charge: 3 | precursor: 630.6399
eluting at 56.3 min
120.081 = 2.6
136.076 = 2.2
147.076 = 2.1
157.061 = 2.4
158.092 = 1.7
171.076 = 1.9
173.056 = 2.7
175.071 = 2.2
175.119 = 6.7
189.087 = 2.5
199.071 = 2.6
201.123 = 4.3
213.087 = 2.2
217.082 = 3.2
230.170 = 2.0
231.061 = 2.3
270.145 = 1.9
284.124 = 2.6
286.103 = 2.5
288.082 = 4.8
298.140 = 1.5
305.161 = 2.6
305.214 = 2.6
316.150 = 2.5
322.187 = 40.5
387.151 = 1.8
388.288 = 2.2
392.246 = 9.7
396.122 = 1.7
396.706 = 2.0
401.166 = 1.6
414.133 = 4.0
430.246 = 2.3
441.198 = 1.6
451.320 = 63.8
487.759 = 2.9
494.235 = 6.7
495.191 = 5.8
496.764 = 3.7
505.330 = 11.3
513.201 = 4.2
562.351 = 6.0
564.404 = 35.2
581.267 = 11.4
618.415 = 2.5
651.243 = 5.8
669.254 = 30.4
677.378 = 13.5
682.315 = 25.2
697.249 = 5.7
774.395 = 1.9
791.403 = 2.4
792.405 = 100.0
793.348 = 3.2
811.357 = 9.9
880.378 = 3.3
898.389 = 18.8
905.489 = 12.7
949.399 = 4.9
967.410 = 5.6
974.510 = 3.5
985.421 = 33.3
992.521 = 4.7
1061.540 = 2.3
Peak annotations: 175.119: y1 +R, 322.187: y2 +F, 494.235: y4 +GD, 581.267: y5 +S, 682.315: y6 +T, 811.357: y7 +E, 898.389: y8 +S, 985.421: y9 +S, 392.246: b1 +(+304.21)-S, 505.330: b2 +L, 562.351: b3 +G, 677.378: b4 +D, 792.405: b5 +D, 905.489: b6 +I, 992.521: b7 +S, 158.092: y1-NH3, 305.161: y2-NH3, 793.348: y7-H2O, 880.378: y8-H2O, 967.410: y9-H2O, 774.395: b5-H2O, 974.510: b7-H2O, 1061.540: b8-H2O, 147.076: SS-CO internal, 157.061: SS-H2O internal, 171.076: TS-H2O internal, 173.056: GD internal, 175.071: SS internal, 189.087: TS internal, 199.071: SE-H2O internal, 201.123: IS internal, 217.082: SE internal, 231.061: DD internal, 288.082: GDD internal, 298.140: DIS-H2O internal, 316.150: DIS internal, 401.166: LGDD internal, 120.081: immonium F, 305.214: intact tag
Ranking:
  (+304.21)-SLGDDISSETSGDFR | 99%
Elemental formula: C72[13C]7H125N19[15N]2O32; Theoretical neutral mass: 1888.8975 Da; Cleavages seen: 13 of 14; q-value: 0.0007; From protein: Annexin A3 (Anxa3, O35639); Residues: 139-153; Species: Mus musculus

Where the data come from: Taxonomy: Mus musculus. The sample: extract: streptavidin-enriched biotinylated proteins; fraction: fraction 1. enzyme=trypsin. Fragmentation type: HCD.